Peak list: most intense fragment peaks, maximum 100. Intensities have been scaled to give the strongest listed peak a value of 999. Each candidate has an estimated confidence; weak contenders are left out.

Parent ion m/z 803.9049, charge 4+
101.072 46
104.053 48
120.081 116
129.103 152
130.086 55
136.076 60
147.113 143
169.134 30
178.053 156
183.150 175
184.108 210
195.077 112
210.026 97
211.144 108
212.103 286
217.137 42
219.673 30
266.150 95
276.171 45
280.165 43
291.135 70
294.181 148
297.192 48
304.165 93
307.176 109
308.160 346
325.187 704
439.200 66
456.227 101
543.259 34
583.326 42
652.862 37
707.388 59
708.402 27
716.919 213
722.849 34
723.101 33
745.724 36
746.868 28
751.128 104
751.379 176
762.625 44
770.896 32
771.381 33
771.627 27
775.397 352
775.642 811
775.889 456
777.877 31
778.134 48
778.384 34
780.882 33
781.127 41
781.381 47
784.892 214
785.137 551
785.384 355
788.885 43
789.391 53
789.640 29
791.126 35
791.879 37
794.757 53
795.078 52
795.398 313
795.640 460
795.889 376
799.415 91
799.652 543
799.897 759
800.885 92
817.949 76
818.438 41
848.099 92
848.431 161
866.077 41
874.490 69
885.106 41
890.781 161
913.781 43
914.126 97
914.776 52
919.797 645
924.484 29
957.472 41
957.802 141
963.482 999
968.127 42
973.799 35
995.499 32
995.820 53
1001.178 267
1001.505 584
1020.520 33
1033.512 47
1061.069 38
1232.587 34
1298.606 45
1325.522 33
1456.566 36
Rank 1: NPIMSQC[Carbamidomethyl]FDRSELSDKKRPETVATQFK
Match probability: 0.99
Modifications: carbamidomethylation on C7; Precursor error: +4.7 ppm; Explained intensity: 57%; Species: Homo sapiens; Precursor neutral mass: 3211.590 Da
Matched peaks: {"Imm-Q": 101.072, "Imm-M": 104.053, "Imm-F": 120.081, "y1-H2O": 129.103, "y1-NH3": 130.086, "y1": 147.113, "internal PI-CO": 183.150, "a2": 184.108, "b2-NH3": 195.077, "internal PI": 211.144, "b2": 212.103, "y2-H2O": 276.171, "y2": 294.181, "a3": 297.192, "b3-H2O": 307.176, "b3-NH3": 308.160, "b3": 325.187, "b4-NH3": 439.200, "b4": 456.227, "b5": 543.259, "y15³⁺": 583.326, "y11²⁺": 652.862, "y18³⁺": 707.388, "y12-NH3²⁺": 708.402, "y12²⁺": 716.919, "y19³⁺": 745.724, "y25⁴⁺": 751.128, "y25⁴⁺ M+1": 751.379, "y20³⁺": 794.757, "prec-NH3⁴⁺": 799.652, "prec-NH3⁴⁺ M+1": 799.897, "y14²⁺": 817.949, "y21³⁺": 848.099, "y21³⁺ M+1": 848.431, "y15²⁺": 874.490, "y22³⁺": 890.781, "y23³⁺": 919.797, "y24³⁺": 963.482, "b25³⁺": 973.799, "y25³⁺": 1001.178, "y25³⁺ M+1": 1001.505, "y9": 1020.520, "y26³⁺": 1033.512}

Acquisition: The material is from Homo sapiens. Recorded for this sample: strain: HUVEC; material: endothelial cell lysate immunoprecipitate; treatment: untreated; time: 0 min; method: nanoLC-MS/MS Q Exactive, label-free DDA. Protease used: trypsin. The fragments were produced by HCD.